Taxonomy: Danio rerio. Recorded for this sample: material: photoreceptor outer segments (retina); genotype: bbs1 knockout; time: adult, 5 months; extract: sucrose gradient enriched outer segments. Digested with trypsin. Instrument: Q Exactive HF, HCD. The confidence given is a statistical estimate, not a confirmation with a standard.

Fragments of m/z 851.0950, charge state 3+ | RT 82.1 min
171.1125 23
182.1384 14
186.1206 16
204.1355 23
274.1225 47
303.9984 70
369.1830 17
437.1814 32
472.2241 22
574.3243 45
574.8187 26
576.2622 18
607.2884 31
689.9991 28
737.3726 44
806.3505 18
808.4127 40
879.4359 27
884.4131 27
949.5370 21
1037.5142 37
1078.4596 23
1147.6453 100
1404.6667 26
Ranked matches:
#1 YGGPPPESVYTGAQPTVGTEIFVGK - 60%
#2 another sequence or form - 40%
Measured neutral mass: 2550.263 Da
Fragment assignments:
171.1125 23 ?
182.1384 14 ?
186.1206 16 ?
204.1355 23 y2
274.1225 47 ?
303.9984 70 ?
369.1830 17 ?
437.1814 32 ?
472.2241 22 b5
574.3243 45 y11^2+
574.8187 26 ?
576.2622 18 ?
607.2884 31 ?
689.9991 28 ?
737.3726 44 ?
806.3505 18 ?
808.4127 40 ?
879.4359 27 ?
884.4131 27 b9
949.5370 21 y9
1037.5142 37 ?
1078.4596 23 ?
1147.6453 100 y11
1404.6667 26 b14